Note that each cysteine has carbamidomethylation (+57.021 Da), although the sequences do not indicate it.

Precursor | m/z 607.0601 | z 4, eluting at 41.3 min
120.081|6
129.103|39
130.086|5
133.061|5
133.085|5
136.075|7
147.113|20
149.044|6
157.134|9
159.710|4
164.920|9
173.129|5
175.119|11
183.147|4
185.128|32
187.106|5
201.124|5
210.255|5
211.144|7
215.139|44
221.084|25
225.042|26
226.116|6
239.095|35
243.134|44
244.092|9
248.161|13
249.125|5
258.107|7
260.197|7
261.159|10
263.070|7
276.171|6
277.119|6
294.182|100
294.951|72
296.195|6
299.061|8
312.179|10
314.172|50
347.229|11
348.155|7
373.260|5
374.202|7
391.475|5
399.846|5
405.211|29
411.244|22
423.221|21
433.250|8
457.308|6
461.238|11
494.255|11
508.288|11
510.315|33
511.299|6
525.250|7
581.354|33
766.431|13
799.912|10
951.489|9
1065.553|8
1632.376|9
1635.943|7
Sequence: LEVDQELSNGFKNGQNAAVVHR (confidence 90%)
Formula: C103H165N33O35
Calculated mass: 2424.2146 Da
Precursor error: -1.4 ppm
Intensity explained: 24%
Bond coverage: 9 of 21
From protein: Torsin-1A-interacting protein 1 (TOR1AIP1, Q5JTV8)
Residues: 459-480
Protein's organism: Homo sapiens
Stretches of unproven order: L1-E2, V3-L7, S8-K12, N13-Q15, N16-A17
Peak assignments:
120.081 immonium F
175.119 y1
215.139 a2
243.134 b2
312.179 y2
411.244 y3
510.315 y4
581.354 y5
766.431 y7
799.912 y15 2+
1065.553 y10

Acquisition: Sample origin: Homo sapiens. Proteins were digested with trypsin. Ions fragmented via HCD.